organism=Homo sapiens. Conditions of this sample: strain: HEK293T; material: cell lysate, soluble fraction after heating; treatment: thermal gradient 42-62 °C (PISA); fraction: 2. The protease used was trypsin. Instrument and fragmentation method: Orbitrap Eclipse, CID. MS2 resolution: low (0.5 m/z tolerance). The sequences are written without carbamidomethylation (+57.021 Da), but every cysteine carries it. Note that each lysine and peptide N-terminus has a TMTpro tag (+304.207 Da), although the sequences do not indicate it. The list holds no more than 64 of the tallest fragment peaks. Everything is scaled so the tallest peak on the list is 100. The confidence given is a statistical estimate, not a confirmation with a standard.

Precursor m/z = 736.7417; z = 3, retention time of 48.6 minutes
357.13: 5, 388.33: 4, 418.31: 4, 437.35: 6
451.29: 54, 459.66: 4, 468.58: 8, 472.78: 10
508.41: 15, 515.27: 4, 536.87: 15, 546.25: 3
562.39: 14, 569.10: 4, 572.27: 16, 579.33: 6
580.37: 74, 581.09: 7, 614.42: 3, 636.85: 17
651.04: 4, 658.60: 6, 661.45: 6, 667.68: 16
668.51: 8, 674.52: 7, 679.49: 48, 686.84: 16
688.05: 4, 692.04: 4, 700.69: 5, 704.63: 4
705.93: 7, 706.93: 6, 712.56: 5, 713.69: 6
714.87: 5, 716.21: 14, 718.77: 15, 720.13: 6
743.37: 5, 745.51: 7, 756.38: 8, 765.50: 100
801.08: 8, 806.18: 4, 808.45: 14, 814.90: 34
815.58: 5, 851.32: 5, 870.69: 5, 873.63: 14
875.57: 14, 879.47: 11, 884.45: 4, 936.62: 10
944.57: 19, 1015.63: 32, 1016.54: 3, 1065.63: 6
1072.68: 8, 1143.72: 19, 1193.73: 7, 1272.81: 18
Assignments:
  451.29 y1
  580.37 y2
  679.49 y3
  808.45 y4
  936.62 y5
  1065.63 y6
  569.10 y7++
  1193.73 y8
  418.31 b1
  674.52 b3
  745.51 b4
  873.63 b5
  944.57 b6
  472.78 b6++
  1015.63 b7
  508.41 b7++
  1072.68 b8
  536.87 b8++
  1143.72 b9
  572.27 b9++
  1272.81 b10
  636.85 b10++
  765.50 b12++
  814.90 b13++
  879.47 b14++
  562.39 y2-H2O
  661.45 y3-H2O
  692.04 b11-H2O++
  1016.54 b7 13C
First choice: LQQAQAAGAEQEVEK
Match confidence: firm
Other possibilities: none close
PTMs: only the fixed ones
Chemical formula: C82[13C]14H160N22[15N]4O32
Error: -0.5 ppm
Bond coverage: 13 of 14
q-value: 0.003
Protein match: Flap endonuclease 1 (FEN1, P39748)
Measured neutral mass: 2207.203 Da
Specificity: one end was not made by the enzyme
Order not fixed by the main ion series: none